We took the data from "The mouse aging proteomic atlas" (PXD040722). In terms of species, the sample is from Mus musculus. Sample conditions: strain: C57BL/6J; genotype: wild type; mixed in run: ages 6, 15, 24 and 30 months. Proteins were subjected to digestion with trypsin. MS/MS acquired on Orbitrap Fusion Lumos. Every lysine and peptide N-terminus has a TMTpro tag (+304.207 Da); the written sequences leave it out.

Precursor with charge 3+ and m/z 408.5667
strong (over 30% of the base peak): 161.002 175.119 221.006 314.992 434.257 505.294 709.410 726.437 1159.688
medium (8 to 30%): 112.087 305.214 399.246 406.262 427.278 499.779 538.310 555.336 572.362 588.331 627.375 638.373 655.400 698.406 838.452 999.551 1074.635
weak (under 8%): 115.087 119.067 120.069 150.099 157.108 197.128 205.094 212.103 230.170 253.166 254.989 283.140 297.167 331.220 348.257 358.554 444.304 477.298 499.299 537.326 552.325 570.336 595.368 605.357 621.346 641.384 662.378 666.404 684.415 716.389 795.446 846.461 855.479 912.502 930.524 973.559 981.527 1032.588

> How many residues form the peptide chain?
Its length is 7 residues.

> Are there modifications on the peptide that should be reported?
Yes, record oxidation on M3.

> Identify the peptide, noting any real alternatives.
  EAM[Oxidation]QIRR [99%]

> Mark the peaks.
y1 175.119; y2 331.220; y3 444.304; y4 572.362; b1 434.257; b2 505.294; y1-H2O 157.108; y3-NH3 427.278; y4-NH3 555.336; y5-CH4SO 655.400; y6-CH4SO 726.437; b3-CH4SO 588.331; b4-CH4SO 716.389; a1 406.262; a2 477.298; imm(R-NH3) 112.087; intact tag 305.214

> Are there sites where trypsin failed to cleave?
The number of missed sites is 1: after R6.